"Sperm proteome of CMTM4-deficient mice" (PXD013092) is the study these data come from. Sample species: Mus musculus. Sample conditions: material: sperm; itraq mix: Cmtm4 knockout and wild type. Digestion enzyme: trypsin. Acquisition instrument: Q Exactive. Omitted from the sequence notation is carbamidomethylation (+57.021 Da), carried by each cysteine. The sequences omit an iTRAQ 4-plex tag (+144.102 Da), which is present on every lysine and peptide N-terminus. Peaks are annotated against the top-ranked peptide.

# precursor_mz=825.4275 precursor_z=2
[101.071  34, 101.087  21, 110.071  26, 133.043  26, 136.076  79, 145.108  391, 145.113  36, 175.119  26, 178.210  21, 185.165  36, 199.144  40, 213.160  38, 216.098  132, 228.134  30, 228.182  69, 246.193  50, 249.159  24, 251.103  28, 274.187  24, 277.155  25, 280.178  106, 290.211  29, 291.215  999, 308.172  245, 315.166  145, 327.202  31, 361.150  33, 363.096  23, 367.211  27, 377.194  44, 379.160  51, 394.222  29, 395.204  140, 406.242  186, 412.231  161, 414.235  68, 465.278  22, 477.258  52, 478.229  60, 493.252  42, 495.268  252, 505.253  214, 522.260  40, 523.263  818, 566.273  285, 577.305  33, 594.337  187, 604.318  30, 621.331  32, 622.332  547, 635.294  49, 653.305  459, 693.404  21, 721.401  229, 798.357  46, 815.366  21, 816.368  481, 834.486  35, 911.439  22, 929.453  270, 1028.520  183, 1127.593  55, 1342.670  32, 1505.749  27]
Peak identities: imm(Q) = 101.071, imm(C(cam)) = 133.043, imm(Y) = 136.076, whole tag = 145.108, VI-CO internal = 185.165, VV internal = 199.144, VI internal = 213.160, SQ internal = 216.098, QV internal = 228.134, IY-CO internal = 249.159, YS internal = 251.103, y1-NH3 = 274.187, IY internal = 277.155, a1 = 280.178, y1 = 291.215, b1 = 308.172, SQV internal = 315.166, QVV internal = 327.202, SCD internal = 363.096, a2 = 367.211, b2-H2O = 377.194, b2 = 395.204, y2 = 406.242, SQVV internal = 414.235, a3 = 495.268, b3-H2O = 505.253, b3 = 523.263, y3 = 566.273, a4 = 594.337, b4-H2O = 604.318, b4 = 622.332, y4-H2O = 635.294, y4 = 653.305, a5 = 693.404, b5 = 721.401, y5-H2O = 798.357, y5 = 816.368, b6 = 834.486, y6-H2O = 911.439, y6 = 929.453, y7 = 1028.520, y8 = 1127.593, y10 = 1342.670
Candidate: YSQVVIYSCDK
Probability: 99%
Chemical formula: C68[13C]6H116N16[15N]2O22S | Theoretical neutral mass: 1648.8374 Da | Cleavages seen: 10 of 10 | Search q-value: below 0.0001 | Source protein: Complement decay-accelerating factor transmembrane isoform (Cd55b, Q61476) | Neutral mass: 1648.840 Da